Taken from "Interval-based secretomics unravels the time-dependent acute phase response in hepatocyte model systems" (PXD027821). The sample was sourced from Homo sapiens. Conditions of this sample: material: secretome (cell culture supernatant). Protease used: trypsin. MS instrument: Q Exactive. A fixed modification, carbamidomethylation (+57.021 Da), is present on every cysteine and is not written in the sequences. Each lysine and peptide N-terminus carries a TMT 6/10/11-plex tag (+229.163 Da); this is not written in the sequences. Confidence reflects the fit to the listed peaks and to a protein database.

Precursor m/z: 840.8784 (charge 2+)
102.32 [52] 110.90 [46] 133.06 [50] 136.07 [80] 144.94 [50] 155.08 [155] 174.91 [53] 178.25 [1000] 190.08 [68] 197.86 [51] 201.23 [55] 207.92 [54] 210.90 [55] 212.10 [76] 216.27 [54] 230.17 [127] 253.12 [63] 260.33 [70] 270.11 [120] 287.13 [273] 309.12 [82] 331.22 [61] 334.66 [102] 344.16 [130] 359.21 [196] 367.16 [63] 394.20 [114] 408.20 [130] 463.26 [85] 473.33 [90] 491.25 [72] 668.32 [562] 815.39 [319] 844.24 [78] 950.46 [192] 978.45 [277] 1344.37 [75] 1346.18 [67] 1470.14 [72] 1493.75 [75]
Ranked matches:
* EHGDFYPFDGPGN: 99%
Modifications: only the fixed ones | Intensity explained: 47% | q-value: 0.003 | Organism: Homo sapiens | Observed mass: 1679.742 Da | Order not shown by the fragments: H2-D4, P7-D9
Peak identities:
668.32 b4+
815.39 b5+
978.45 b6+
287.13 y3+
359.21 b1+
950.46 a6+
344.16 y4+
230.17 cleaved tag
270.11 y3-NH3+
136.07 imm. Y
212.10 int GPG
190.08 y2+
331.22 a1+
133.06 y1+